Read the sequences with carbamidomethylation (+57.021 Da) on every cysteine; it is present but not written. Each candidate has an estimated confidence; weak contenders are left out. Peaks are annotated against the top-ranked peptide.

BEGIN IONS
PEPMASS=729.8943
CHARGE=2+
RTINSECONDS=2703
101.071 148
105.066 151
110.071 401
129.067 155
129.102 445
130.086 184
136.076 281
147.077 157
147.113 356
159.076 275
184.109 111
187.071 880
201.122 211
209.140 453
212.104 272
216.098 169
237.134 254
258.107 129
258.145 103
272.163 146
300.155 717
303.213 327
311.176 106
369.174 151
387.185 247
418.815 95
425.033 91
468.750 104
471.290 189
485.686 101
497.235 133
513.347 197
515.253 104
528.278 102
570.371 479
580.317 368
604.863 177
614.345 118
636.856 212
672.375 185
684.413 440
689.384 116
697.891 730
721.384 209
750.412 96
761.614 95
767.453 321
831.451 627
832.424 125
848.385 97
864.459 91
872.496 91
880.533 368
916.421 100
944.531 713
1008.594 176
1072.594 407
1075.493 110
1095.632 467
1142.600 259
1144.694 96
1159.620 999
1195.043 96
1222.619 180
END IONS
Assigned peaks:
147.113,y1
303.213,y2
513.347,y4
570.371,y5
684.413,y6
831.451,y7
944.531,y8
1072.594,y9
1159.620,y10
580.317,y10++
636.856,y11++
672.375,y12++
187.071,b2
300.155,b3
387.185,b4
515.253,b5
129.102,y1-H2O
130.086,y1-NH3
767.453,y7-CH4SO
880.533,y8-CH4SO
1008.594,y9-CH4SO
528.278,y9-NH3++
1142.600,y10-NH3
369.174,b4-H2O
497.235,b5-H2O
159.076,a2
272.163,a3
697.891,parent-CH4SO++
721.384,parent-NH3++
201.122,internal LS
216.098,internal SQ
101.071,imm Q
Candidate peptides:
1. DALSQLM(+15.99)NGPIRK, 90%
PTMs: oxidation on M7; Elemental formula: C61H107N19O20S; Calculated mass: 1457.7660 Da; Explained intensity: 68%; Backbone bonds with an ion: 11 of 12; Organism: Homo sapiens; Precursor neutral mass: 1457.774 Da; Residues whose order the peaks leave open: P10-I11

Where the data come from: Sample: Homo sapiens. Cleavage enzyme: trypsin. Peptides were fragmented with HCD.